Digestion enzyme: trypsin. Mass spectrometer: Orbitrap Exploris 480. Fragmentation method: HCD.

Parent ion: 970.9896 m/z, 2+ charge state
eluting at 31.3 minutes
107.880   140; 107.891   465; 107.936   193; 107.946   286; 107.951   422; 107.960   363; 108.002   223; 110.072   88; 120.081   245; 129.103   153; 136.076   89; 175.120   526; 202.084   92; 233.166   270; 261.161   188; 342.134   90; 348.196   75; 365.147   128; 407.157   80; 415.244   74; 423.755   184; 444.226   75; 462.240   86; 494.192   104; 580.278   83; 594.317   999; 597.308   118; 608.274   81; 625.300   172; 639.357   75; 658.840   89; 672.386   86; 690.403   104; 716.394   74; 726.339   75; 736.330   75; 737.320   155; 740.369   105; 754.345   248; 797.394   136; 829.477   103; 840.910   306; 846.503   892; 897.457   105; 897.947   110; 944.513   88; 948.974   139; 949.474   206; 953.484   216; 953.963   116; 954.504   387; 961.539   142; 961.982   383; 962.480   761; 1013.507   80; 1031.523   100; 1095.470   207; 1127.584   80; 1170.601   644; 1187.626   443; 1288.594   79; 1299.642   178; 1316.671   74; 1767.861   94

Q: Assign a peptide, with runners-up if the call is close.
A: FLSNYEPEDIMAVTRR
Reliability: very high, 99%

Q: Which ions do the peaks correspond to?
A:
* 175.120 = y1
* 846.503 = y7
* 961.539 = y8
* 1187.626 = y10
* 594.317 = y10++
* 1316.671 = y11
* 658.840 = y11++
* 740.369 = y12++
* 797.394 = y13++
* 840.910 = y14++
* 897.457 = y15++
* 261.161 = b2
* 348.196 = b3
* 462.240 = b4
* 625.300 = b5
* 754.345 = b6
* 1095.470 = b9
* 415.244 = y3-NH3
* 716.394 = y6-NH3
* 829.477 = y7-NH3
* 1170.601 = y10-NH3
* 1299.642 = y11-NH3
* 444.226 = b4-H2O
* 608.274 = b5-NH3
* 736.330 = b6-H2O
* 737.320 = b6-NH3
* 233.166 = a2
* 597.308 = a5
* 961.982 = precursor-H2O++
* 962.480 = precursor-NH3++
* 202.084 = SN internal
* 342.134 = PED internal
* 365.147 = SNY internal
* 407.157 = NYE internal
* 494.192 = SNYE internal
* 120.081 = imm. F
* 136.076 = imm. Y

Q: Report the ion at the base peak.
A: m/z 594.317 is identified as y10++, representing the last 10 residues (PEDIMAVTRR), charge 2+.